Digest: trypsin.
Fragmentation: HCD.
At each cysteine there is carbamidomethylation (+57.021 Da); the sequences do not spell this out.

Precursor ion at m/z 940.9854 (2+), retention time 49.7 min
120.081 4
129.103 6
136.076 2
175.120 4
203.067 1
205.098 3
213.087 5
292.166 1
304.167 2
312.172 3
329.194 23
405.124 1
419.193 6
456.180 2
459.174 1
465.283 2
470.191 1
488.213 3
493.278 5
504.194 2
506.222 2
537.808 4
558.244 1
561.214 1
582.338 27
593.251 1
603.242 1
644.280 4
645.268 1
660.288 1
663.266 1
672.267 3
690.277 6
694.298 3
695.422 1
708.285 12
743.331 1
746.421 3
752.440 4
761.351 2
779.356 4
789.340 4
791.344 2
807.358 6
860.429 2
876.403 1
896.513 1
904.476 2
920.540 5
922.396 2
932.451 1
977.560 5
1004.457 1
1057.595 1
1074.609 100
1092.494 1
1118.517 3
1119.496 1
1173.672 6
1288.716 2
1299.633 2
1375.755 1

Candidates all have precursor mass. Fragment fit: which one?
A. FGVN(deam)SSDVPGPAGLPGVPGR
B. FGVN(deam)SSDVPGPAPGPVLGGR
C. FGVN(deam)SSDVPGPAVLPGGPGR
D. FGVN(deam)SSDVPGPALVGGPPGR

Answer A: FGVN(deam)SSDVPGPAGLPGVPGR. Matched b and y ions: 20 for A, 16 for B, 17 for C and 17 for D.

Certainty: 0.99
Identified fragments: 120.081 [imm. F], 175.120 [y1], 203.067 [int N(deam)S], 205.098 [b2], 304.167 [b3], 312.172 [y3-NH3], 329.194 [y3], 405.124 [int N(deam)SSD], 419.193 [b4], 488.213 [b5-H2O], 493.278 [int PGPAGL], 506.222 [b5], 537.808 [y12++], 582.338 [y6], 593.251 [b6], 690.277 [b7-H2O], 695.422 [y7], 708.285 [b7], 752.440 [y8], 779.356 [a8], 789.340 [b8-H2O], 807.358 [b8], 920.540 [y10], 932.451 [parent-NH3++], 977.560 [y11], 1057.595 [y12-NH3], 1074.609 [y12], 1173.672 [y13], 1288.716 [y14], 1299.633 [b14], 1375.755 [y15]